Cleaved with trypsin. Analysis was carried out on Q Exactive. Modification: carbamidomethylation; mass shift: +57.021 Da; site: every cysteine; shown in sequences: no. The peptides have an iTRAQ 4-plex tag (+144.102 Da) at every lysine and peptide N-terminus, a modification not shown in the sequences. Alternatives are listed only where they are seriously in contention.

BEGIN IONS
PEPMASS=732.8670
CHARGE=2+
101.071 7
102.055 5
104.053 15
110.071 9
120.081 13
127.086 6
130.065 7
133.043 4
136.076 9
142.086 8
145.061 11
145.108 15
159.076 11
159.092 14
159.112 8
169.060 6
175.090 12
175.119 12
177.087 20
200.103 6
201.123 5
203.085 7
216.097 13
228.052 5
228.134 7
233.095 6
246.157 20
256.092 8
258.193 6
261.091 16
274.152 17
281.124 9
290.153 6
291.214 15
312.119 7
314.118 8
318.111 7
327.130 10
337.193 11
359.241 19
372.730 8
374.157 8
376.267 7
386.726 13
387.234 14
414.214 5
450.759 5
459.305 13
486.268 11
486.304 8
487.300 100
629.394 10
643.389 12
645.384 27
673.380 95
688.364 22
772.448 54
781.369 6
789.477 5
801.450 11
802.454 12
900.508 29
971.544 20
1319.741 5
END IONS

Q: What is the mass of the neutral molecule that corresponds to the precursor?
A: 1463.719 Da, calculated as (m/z − 1.00728) × 2.

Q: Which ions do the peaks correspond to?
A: 177.087 [y2 +SA] | 246.157 [b1 +T] | 359.241 [b2 +I] | 487.300 [b3 +Q] | 673.380 [b4 +W] | 772.448 [b5 +V] | 900.508 [b6 +Q] | 971.544 [b7 +A] | 159.076 [y2-H2O] | 216.097 [y3-H2O] | 459.305 [a3] | 645.384 [a4] | 145.061 [internal GS] | 175.090 [internal AM-CO] | 200.103 [internal QA] | 203.085 [internal AM] | 228.134 [internal VQ] | 233.095 [internal ME-CO] | 261.091 [internal ME] | 318.111 [internal MEG] | 414.214 [internal QWV] | 101.071 [imm. Q] | 102.055 [imm. E] | 104.053 [imm. M] | 159.092 [imm. W] | 145.108 [tag ion]

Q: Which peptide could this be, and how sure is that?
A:
1. TIQWVQAMEGSA (99%)

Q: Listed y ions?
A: y2.